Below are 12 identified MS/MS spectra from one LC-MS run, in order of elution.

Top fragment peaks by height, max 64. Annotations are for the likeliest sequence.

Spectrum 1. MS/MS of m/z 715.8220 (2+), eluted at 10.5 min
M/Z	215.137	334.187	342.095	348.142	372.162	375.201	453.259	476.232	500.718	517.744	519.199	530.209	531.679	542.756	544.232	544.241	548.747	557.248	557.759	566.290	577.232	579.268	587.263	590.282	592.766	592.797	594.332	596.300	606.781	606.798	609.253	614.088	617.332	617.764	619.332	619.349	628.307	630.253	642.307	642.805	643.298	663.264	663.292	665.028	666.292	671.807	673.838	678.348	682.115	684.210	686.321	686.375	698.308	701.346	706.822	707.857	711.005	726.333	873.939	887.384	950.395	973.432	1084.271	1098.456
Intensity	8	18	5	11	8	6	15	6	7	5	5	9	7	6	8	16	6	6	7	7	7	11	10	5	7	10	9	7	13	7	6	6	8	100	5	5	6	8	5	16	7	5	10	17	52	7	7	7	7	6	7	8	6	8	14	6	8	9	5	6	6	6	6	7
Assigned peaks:
348.142 y_3
476.232 y_4
950.395 y_8
617.764 y_10^2
666.292 y_11^2
334.187 b_3
606.781 b_10^2
587.263 y_5-H2O
609.253 y_10-NH3^2
706.822 precursor-H2O^2
Sequence: VPHFSEEEKEAE
Probability correct: 99%

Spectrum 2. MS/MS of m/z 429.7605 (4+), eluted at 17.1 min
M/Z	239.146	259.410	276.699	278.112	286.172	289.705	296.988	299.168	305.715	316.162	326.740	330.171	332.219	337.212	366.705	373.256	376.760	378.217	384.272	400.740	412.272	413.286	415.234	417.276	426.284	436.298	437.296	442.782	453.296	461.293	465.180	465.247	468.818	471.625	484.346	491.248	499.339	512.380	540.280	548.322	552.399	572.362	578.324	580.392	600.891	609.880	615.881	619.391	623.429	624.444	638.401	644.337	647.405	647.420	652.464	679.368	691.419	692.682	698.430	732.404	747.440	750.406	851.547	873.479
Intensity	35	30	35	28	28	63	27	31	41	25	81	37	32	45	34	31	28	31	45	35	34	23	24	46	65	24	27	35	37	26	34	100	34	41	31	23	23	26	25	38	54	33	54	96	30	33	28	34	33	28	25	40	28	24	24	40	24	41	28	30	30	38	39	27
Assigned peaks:
384.272 b_3
580.392 b_5
851.547 b_8
426.284 b_8^2
647.405 b_13^2
239.146 b_2-NH3
417.276 b_8-H2O^2
609.880 b_12-H2O^2
638.401 b_13-H2O^2
552.399 a_5
Sequence: VRKPVVATISKGGYLQ
Probability correct: 85%

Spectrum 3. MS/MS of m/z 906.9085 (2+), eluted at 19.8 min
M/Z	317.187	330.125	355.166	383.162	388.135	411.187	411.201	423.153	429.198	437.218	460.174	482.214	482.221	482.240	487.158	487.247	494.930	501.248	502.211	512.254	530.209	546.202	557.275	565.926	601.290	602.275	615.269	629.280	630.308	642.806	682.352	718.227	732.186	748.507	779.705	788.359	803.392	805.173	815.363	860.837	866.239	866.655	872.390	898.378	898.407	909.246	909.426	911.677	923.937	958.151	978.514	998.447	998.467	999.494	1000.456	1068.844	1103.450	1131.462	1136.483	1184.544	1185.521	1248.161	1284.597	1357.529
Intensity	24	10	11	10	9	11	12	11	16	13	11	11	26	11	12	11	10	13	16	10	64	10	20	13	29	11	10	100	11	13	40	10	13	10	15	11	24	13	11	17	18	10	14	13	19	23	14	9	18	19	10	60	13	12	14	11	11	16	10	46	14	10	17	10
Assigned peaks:
682.352 y_6
998.447 y_10
1184.544 y_11
330.125 b_3
530.209 b_5
629.280 b_6
815.363 b_7
872.390 b_8
1131.462 b_11
1357.529 b_13
898.378 precursor-NH3^2
388.135 internal EEE
411.187 internal SPEP
429.198 internal EEAV
Sequence: AEEEAVWGDGSPEPSPR
Probability correct: 90%

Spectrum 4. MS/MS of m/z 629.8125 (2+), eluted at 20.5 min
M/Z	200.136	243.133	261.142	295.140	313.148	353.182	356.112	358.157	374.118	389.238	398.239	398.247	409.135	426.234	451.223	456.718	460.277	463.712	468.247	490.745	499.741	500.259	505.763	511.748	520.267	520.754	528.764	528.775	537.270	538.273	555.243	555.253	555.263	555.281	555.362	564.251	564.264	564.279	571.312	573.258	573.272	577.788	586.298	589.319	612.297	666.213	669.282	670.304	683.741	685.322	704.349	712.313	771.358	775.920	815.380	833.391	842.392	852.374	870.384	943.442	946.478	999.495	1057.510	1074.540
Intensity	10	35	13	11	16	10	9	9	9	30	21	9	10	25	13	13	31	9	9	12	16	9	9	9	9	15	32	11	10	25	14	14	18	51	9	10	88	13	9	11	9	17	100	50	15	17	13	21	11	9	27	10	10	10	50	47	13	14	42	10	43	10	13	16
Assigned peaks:
261.142 y_2
389.238 y_3
460.277 y_4
589.319 y_5
704.349 y_6
833.391 y_7
946.478 y_8
1074.540 y_9
586.298 y_10^2
313.148 b_3
426.234 b_4
555.281 b_5
670.304 b_6
870.384 b_8
499.741 b_9^2
564.264 b_10^2
243.133 y_2-H2O
571.312 y_5-H2O
815.380 y_7-H2O
1057.510 y_9-NH3
528.764 y_9-H2O^2
577.788 y_10-NH3^2
295.140 b_3-H2O
537.270 b_5-H2O
852.374 b_8-H2O
490.745 b_9-H2O^2
555.263 b_10-H2O^2
398.239 a_4
842.392 a_8
374.118 internal EDE
468.247 internal PQLE
712.313 internal PQLEDE
Sequence: SPQLEDEAKEL
Probability correct: 99%

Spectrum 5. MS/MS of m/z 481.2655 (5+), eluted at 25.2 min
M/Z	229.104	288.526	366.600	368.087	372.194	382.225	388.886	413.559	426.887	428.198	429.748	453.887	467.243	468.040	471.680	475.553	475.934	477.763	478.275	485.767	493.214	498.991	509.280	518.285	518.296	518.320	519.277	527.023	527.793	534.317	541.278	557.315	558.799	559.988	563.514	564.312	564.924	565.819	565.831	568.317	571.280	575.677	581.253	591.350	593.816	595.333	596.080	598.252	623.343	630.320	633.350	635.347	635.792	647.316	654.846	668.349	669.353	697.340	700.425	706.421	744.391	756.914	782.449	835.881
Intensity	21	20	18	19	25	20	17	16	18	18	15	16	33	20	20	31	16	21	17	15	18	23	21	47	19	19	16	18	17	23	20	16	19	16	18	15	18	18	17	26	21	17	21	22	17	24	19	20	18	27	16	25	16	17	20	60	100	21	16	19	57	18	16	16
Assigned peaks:
519.277 y_4
744.391 y_6
477.763 y_8^2
534.317 y_9^2
518.285 b_9^2
668.349 b_11^2
630.320 y_5-NH3
509.280 b_9-H2O^2
Sequence: ALRQRPPTDWNLPLPQEKDK
Probability correct: 90%

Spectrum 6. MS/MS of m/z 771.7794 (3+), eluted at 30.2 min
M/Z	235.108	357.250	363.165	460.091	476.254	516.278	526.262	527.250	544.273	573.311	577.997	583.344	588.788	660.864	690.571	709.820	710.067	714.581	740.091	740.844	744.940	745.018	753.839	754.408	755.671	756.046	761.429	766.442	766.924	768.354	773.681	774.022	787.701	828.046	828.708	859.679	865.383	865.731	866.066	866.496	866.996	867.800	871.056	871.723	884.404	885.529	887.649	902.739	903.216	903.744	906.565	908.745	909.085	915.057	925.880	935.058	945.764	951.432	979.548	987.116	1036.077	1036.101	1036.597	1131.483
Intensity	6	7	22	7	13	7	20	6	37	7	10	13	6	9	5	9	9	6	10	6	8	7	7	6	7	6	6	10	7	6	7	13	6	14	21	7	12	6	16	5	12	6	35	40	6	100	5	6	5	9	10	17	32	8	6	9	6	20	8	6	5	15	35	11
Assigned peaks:
357.250 y_3
583.344 y_5
906.565 y_8
744.940 y_14^2
885.529 y_17^2
935.058 y_18^2
1036.101 y_20^2
544.273 b_5
754.408 b_7
660.864 b_13^2
526.262 b_5-H2O
527.250 b_5-NH3
516.278 a_5
1036.597 y_20^2 isotope
Sequence: NKDSVPLAPAKAQSPLLPEPLK
Probability correct: 90%

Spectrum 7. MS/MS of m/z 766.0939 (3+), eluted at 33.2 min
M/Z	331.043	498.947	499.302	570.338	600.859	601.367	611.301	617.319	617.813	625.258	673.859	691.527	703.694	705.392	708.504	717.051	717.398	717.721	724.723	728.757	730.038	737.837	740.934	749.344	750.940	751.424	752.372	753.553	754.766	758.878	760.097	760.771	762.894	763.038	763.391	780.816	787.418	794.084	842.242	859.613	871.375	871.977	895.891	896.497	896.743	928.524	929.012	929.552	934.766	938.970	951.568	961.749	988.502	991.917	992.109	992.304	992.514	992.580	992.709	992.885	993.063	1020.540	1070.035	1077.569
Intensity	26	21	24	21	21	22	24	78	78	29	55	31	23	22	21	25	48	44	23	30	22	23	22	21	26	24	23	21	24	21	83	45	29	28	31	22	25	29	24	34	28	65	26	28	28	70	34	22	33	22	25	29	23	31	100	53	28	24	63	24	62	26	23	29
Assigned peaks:
751.424 y_6
600.859 y_10^2
871.977 y_15^2
928.524 y_16^2
992.580 y_17^2
617.319 b_11^2
673.859 b_12^2
929.012 b_17-NH3^2
760.097 precursor-H2O^3
Sequence: [+42.0106]-AAQKINEGLEHLAKAEKYLK
Probability correct: 90%

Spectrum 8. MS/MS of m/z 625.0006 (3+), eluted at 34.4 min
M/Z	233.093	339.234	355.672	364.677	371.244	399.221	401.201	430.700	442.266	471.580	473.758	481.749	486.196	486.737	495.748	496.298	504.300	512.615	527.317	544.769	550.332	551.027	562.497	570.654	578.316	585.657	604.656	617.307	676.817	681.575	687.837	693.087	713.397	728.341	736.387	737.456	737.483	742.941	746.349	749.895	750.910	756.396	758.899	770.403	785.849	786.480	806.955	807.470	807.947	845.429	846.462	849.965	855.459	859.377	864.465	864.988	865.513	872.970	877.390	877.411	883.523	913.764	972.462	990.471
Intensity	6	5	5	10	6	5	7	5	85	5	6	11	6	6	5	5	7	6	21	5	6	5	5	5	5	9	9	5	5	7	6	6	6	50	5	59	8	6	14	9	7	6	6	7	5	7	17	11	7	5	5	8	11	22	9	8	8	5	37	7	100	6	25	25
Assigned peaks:
786.480 y_7
883.523 y_8
442.266 y_8^2
806.955 y_14^2
746.349 b_6
877.390 b_7
990.471 b_8
495.748 b_8^2
758.899 b_13^2
865.513 y_8-H2O
728.341 b_6-H2O
364.677 b_6-H2O^2
859.377 b_7-H2O
972.462 b_8-H2O
486.737 b_8-H2O^2
749.895 b_13-H2O^2
855.459 b_15-NH3^2
233.093 a_2
399.221 internal TSPL
527.317 internal PLKTS
Sequence: EMESRIMIPLKTSPLQ
Probability correct: 90%

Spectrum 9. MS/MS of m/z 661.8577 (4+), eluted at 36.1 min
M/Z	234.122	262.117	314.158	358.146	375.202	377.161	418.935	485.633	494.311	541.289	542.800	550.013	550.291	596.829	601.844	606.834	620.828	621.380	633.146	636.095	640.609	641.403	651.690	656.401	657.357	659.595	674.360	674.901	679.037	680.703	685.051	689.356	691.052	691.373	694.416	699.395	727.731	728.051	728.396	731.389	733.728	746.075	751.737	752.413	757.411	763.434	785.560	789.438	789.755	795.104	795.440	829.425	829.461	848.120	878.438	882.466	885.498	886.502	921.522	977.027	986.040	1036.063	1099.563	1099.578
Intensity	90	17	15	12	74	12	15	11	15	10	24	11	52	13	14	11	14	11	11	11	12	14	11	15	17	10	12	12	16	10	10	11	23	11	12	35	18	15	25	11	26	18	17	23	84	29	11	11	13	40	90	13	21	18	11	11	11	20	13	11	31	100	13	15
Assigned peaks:
1099.578 y_9
550.291 y_9^2
606.834 y_10^2
699.395 y_12^2
763.434 y_13^2
885.498 y_15^2
657.357 y_17^3
1036.063 y_18^2
691.052 y_18^3
733.728 y_19^3
757.411 y_20^3
795.104 y_21^3
262.117 b_2
375.202 b_3
541.289 y_9-H2O^2
977.027 y_17-NH3^2
234.122 a_2
795.440 y_21^3 isotope
Sequence: NFLAQTEALMKGKLPEEARKELQ
Probability correct: 90%

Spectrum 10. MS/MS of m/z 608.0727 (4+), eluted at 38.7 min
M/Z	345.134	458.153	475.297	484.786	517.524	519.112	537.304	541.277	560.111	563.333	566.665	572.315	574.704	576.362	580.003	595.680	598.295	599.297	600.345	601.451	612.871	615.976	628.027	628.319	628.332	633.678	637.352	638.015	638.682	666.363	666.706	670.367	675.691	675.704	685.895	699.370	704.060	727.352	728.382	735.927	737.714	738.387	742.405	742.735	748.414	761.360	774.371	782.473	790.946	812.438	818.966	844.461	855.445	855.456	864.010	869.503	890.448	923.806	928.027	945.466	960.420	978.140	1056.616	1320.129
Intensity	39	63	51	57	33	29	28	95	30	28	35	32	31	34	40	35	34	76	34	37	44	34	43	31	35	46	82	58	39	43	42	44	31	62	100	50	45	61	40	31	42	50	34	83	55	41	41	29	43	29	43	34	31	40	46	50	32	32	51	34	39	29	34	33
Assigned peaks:
541.277 y_5
598.295 y_6
761.360 y_7
945.466 y_9
685.895 y_13^2
928.027 y_17^2
748.414 y_21^3
960.420 b_9
737.714 b_21^3
790.946 y_15-NH3^2
458.153 b_5-H2O
Sequence: DADSSVEKQVALLKALYGHGQIS
Probability correct: 90%

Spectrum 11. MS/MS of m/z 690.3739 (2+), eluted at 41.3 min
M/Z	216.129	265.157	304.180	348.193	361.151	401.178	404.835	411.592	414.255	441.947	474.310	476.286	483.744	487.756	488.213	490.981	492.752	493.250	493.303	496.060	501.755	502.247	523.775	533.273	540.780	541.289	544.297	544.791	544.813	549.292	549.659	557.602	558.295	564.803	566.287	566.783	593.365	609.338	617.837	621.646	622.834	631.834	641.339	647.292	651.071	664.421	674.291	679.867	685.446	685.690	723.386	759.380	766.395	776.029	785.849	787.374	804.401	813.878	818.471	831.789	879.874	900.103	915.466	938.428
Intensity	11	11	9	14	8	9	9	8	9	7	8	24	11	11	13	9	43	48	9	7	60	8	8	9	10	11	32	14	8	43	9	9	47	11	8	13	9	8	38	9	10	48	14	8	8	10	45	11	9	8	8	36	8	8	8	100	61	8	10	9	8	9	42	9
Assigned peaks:
265.157 y_2
593.365 y_5
401.178 b_3
488.213 b_4
674.291 b_5
787.374 b_6
915.466 b_7
501.755 b_8^2
558.295 b_9^2
631.834 b_10^2
492.752 b_8-H2O^2
493.250 b_8-NH3^2
549.292 b_9-H2O^2
622.834 b_10-H2O^2
759.380 a_6
348.193 internal SLF
476.286 internal KSLF
Sequence: REDSWLKSLFV
Probability correct: 99%

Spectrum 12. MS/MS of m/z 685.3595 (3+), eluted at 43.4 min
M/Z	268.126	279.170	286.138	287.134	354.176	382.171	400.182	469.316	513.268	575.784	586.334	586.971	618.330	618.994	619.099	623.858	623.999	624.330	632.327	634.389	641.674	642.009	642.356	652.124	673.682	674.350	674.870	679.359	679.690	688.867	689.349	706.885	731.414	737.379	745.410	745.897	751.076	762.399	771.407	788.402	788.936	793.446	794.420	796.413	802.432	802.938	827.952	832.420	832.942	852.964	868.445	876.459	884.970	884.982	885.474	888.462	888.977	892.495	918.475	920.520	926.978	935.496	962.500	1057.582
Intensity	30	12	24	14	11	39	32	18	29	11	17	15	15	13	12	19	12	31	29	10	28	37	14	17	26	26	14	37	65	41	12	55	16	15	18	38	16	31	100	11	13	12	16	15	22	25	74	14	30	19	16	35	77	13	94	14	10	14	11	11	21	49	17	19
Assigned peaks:
279.170 y_2
634.389 y_5
920.520 y_8
1057.582 y_9
706.885 y_12^2
771.407 y_13^2
827.952 y_14^2
884.970 y_15^2
935.496 y_16^2
623.999 y_16^3
286.138 b_3
400.182 b_4
513.268 b_5
888.462 b_16^2
762.399 y_13-H2O^2
876.459 y_15-NH3^2
926.978 y_16-NH3^2
962.500 y_17-NH3^2
268.126 b_3-H2O
382.171 b_4-H2O
679.359 precursor-H2O^3
679.690 precursor-NH3^3
287.134 internal ATN
469.316 internal KNLL
885.474 y_15^2 isotope
Sequence: [+42.0106]-AATNLENQLHSAQKNLLF
Probability correct: 99%

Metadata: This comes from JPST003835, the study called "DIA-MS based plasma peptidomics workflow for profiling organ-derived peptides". The material is from Mus musculus. Sample details: material: cerebellum; extract: endogenous peptide extract. Digestion enzyme: none used. Instrument of acquisition: timsTOF HT.